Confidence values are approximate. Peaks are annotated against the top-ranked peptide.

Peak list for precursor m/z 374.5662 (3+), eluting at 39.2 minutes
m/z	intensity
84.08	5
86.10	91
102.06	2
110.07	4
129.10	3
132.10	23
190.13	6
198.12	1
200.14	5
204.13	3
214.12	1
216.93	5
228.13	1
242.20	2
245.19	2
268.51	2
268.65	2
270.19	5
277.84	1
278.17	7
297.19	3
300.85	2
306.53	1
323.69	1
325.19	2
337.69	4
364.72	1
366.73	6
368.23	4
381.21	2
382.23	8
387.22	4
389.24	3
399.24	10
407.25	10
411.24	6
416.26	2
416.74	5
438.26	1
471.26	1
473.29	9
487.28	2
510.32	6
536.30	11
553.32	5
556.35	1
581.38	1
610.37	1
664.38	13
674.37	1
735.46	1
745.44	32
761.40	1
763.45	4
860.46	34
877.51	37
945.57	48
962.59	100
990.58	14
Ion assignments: 132.10 = y1; 245.19 = y2; 270.19 = b2; 407.25 = b3; 204.13 = b3 2+; 536.30 = b4; 268.65 = b4 2+; 664.38 = b5; 763.45 = b6; 382.23 = b6 2+; 877.51 = b7; 990.58 = b8; 389.24 = b3-H2O; 323.69 = b5-H2O 2+; 745.44 = b6-H2O; 860.46 = b7-NH3; 487.28 = b8-NH3 2+; 242.20 = a2; 962.59 = a8; 200.14 = internal NI-CO; 214.12 = internal VN; 228.13 = internal NI; 84.08 = immonium K-NH3; 86.10 = immonium L/I; 102.06 = immonium E; 110.07 = immonium H
Proposed peptide: RLHEKVNII (confidence 99%)
Bonds covered: 7 of 8
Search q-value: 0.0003
Protein match: Septin-7 (SEPTIN7, Q16181)
Residues: 182-190
Measured neutral mass: 1120.677 Da
Order taken from the database: R1-L2

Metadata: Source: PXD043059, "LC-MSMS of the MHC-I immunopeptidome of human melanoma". The sample was sourced from Homo sapiens. Sample details: extract: MHC class I immunoprecipitated peptides. Was there a digestion step? No, the peptides were measured without protease treatment. The experiment used orbitrap as its mass spectrometer.